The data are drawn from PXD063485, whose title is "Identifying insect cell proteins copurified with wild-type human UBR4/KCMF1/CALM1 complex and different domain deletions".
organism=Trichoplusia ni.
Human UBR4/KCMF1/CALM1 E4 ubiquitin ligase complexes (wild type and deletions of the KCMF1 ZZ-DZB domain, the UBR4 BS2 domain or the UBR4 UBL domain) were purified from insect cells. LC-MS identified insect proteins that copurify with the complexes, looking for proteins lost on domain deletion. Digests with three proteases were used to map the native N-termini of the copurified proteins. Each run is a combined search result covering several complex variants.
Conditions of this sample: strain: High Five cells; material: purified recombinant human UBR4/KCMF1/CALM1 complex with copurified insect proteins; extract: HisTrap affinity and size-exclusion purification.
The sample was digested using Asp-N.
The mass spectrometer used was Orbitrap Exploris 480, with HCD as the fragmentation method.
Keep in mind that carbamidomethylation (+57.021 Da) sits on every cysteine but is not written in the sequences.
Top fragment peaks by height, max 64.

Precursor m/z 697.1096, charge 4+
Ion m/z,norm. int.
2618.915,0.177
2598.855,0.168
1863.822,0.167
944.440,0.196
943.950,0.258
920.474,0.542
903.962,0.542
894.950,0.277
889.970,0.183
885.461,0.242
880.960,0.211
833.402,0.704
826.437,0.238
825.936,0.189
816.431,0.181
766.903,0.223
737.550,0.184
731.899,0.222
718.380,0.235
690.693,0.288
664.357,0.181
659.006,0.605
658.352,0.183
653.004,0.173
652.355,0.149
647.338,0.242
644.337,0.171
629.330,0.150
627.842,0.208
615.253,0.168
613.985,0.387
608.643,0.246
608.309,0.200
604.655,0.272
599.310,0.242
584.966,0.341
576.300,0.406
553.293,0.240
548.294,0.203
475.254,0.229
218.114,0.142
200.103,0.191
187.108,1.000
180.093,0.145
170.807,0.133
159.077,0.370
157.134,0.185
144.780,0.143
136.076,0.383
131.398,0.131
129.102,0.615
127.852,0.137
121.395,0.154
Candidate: DAYQHVKQAKKDDLQAIDAATKEQA
Assignment confidence: high
Modifications: none; Elemental formula: C119H193N35O42; Monoisotopic mass: 2784.4042 Da; Bond coverage: 8 of 24; Organism: Trichoplusia ni; Precursor neutral mass: 2784.409 Da; Residues whose order the peaks leave open: D1-H5, V6-A16, K22-E23, Q24-A25
Identified fragments: 136.076 immonium Y, 159.077 a2, 200.103 y2-H2O, 218.114 y2, 475.254 y4, 576.300 y5, 613.985 b16+++, 615.253 b5, 629.330 y6-H2O, 647.338 y6, 718.380 y7, 833.402 y8, 920.474 b16++